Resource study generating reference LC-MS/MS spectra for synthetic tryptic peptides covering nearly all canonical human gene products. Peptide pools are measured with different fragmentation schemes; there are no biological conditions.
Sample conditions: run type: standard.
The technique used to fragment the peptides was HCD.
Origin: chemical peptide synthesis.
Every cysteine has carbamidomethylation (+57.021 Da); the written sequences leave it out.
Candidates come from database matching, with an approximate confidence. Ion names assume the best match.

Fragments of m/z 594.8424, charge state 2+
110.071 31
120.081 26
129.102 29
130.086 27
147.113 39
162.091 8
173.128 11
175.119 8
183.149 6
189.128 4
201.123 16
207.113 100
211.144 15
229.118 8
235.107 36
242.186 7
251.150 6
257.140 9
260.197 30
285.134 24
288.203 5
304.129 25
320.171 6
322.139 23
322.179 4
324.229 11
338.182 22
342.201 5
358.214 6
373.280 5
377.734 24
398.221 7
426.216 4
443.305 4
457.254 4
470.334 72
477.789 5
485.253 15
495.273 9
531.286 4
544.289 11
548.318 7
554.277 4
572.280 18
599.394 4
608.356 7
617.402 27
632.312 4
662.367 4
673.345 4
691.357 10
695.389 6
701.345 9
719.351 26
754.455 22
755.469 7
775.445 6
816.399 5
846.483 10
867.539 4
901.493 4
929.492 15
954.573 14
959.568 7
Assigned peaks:
147.11  y1
260.20  y2
373.28  y3
470.33  y4
617.40  y5
754.46  y6
377.73  y6++
867.54  y7
954.57  y8
477.79  y8++
235.11  b2
322.14  b3
572.28  b5
719.35  b6
816.40  b7
929.49  b8
129.10  y1-H2O
130.09  y1-NH3
242.19  y2-H2O
304.13  b3-H2O
554.28  b5-H2O
701.35  b6-H2O
207.11  a2
544.29  a5
691.36  a6
901.49  a8
173.13  int SI-CO
183.15  int PL-CO
201.12  int SI
211.14  int PL
251.15  int IH
257.14  int HF-CO
285.13  int HF
320.17  int SIH-H2O
324.23  int PLL
338.18  int SIH
358.21  int FPL
398.22  int IHF
485.25  int FSIH
495.27  int IHFP
110.07  imm. H
120.08  imm. F
Candidates, best first:
- SFSIHFPLLK (confidence 0.99)
Modified residues: none
Elemental formula: C59H89N13O13
Error: -0.0 ppm
Explained intensity: 87%
Bonds covered: 8 of 9